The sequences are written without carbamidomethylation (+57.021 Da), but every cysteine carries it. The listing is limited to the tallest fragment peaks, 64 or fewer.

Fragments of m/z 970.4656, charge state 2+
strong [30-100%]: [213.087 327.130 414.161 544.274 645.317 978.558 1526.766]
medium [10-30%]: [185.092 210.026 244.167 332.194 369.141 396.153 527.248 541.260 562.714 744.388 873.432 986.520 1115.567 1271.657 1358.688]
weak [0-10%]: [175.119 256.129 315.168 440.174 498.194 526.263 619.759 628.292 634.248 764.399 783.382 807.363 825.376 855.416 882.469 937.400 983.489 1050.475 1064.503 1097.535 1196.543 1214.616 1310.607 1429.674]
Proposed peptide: PDNSPASGVEIEVTPDNAK, probability 0.99
Chemical formula: C81H130N22O33; Monoisotopic mass: 1938.9171 Da; Mass error: -0.2 ppm; Matched intensity: 77%; Bonds covered: 13 of 18; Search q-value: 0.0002; Termini: one end was not made by the enzyme
Fragment annotation:
- a2+, 185.092
- b2+, 213.087
- internal SPA, 256.129
- y3-NH3+, 315.168
- b3+, 327.130
- y3+, 332.194
- b4-H2O+, 396.153
- b4+, 414.161
- y5-H2O+, 526.263
- y5-NH3+, 527.248
- internal PASGVE, 541.260
- y5+, 544.274
- y6-NH3+, 628.292
- y6+, 645.317
- y7+, 744.388
- b9-H2O+, 807.363
- b9+, 825.376
- y8-H2O+, 855.416
- y8+, 873.432
- b10-NH3+, 937.400
- y9+, 986.520
- b11-NH3+, 1050.475
- y10-H2O+, 1097.535
- y10+, 1115.567
- b12+, 1196.543
- y11+, 1214.616
- y12+, 1271.657
- y13+, 1358.688
- y15+, 1526.766

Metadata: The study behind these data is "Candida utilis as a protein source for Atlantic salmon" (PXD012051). The sample derives from Salmo salar. Experimental condition: material: blood plasma. Proteins were proteolysed with trypsin. The spectra were recorded on Q Exactive.